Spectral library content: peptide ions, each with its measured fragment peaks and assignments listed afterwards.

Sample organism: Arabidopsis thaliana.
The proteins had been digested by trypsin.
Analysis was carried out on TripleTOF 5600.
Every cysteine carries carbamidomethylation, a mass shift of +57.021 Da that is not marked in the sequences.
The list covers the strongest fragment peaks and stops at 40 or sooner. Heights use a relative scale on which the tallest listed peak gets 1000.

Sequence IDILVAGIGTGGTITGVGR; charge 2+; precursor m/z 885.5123
(112.087 44) [imm. R-17]
(219.149 44)
(227.100 44)
(229.127 44)
(232.133 88)
(342.197 168) [b3]
(373.133 66)
(388.231 146) [y4]
(441.265 88)
(447.228 61)
(489.276 190) [y5]
(512.316 175)
(554.359 122) [b5]
(563.171 66)
(569.325 132)
(657.265 88)
(682.424 212) [b7]
(696.413 66)
(715.296 197)
(760.426 161) [y8]
(774.317 95)
(791.334 336)
(795.503 277) [b8]
(817.456 401) [y9]
(850.370 263)
(867.404 599)
(876.489 117) [parent-18(2+)]
(918.496 95) [y10]
(975.523 1000) [y11]
(987.492 66)
(988.496 102)
(1077.594 66)
(1088.548 67)
(1088.624 111) [y12]
(1145.631 642) [y13]
(1216.672 681) [y14]
(1217.694 88)
(1224.661 133)
(1315.725 218) [y15]
(1538.854 131) [b17]
Match confidence: secure